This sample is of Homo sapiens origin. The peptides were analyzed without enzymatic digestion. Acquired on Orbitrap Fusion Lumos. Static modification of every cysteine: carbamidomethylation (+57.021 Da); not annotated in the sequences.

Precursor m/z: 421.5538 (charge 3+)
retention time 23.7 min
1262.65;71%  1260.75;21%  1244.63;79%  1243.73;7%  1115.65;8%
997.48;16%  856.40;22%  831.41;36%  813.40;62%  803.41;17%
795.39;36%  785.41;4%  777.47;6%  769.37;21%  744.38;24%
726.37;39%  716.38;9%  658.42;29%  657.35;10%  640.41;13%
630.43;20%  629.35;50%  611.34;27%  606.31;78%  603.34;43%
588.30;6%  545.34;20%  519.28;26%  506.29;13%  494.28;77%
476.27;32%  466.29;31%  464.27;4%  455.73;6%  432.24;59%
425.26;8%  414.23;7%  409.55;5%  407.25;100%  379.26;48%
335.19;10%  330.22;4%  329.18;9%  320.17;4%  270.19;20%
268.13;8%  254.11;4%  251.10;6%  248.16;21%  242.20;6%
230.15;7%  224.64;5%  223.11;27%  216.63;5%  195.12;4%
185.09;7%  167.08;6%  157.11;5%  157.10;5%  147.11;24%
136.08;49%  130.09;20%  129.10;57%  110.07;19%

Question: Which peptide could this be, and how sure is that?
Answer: {"RLHSYSSPSTK": "high"}

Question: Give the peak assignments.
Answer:
110.07,immonium H
129.10,y1-18
130.09,y1-17
136.08,immonium Y
147.11,y1
157.10,int. SP-28
167.08,int. SP-18
185.09,int. SP
195.12,b3-18^2+
216.63,y4^2+
223.11,int. SY-28
230.15,y2-18
242.20,a2
248.16,y2
251.10,int. SY
270.19,b2
320.17,b5-18^2+
329.18,b5^2+
335.19,y3
379.26,a3
407.25,b3
414.23,y4-18
432.24,y4
455.73,b8-18^2+
466.29,a4
476.27,b4-18
494.28,b4
519.28,y5
588.30,y6-18
606.31,y6
629.35,a5
657.35,b5
716.38,a6
726.37,b6-18
744.38,b6
769.37,y7
803.41,a7
813.40,b7-18
831.41,b7
856.40,y8
997.48,b9-18
1262.65,prec